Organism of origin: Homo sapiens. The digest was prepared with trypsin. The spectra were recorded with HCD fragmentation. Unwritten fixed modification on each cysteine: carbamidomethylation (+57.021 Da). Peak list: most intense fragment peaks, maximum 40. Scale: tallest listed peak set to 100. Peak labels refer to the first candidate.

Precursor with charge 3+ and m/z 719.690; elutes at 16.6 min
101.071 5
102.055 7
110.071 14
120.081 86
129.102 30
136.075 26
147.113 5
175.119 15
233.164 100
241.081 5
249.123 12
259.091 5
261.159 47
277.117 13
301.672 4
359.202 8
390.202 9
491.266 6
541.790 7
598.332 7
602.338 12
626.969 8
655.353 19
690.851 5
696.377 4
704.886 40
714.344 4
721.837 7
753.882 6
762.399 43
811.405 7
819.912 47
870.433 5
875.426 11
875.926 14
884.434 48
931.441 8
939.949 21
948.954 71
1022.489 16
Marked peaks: 175.119 -> y1; 359.202 -> y3; 602.338 -> y5; 301.672 -> y5²⁺; 491.266 -> y8²⁺; 541.790 -> y9²⁺; 598.332 -> y10²⁺; 655.353 -> y11²⁺; 704.886 -> y12²⁺; 762.399 -> y13²⁺; 819.912 -> y14²⁺; 884.434 -> y15²⁺; 948.954 -> y16²⁺; 1022.489 -> y17²⁺; 261.159 -> b2; 390.202 -> b3; 696.377 -> y12-NH3²⁺; 753.882 -> y13-NH3²⁺; 811.405 -> y14-NH3²⁺; 875.426 -> y15-H2O²⁺; 875.926 -> y15-NH3²⁺; 939.949 -> b16-NH3²⁺; 233.164 -> a2; 241.081 -> internal EE-H2O; 249.123 -> internal FE-CO; 259.091 -> internal EE; 277.117 -> internal FE; 102.055 -> imm. E; 110.071 -> imm. H; 120.081 -> imm. F
Best candidate: LFEEN[+0.9840]DVNLTHIESRPSR [almost certain]
PTMs: deamidation on N5; Molecular formula: C92H145N27O33; Bond coverage: 13 of 17; Taxon: Homo sapiens; Measured neutral mass: 2156.048 Da; Order taken from the database: H11-E13, S14-R15, P16-S17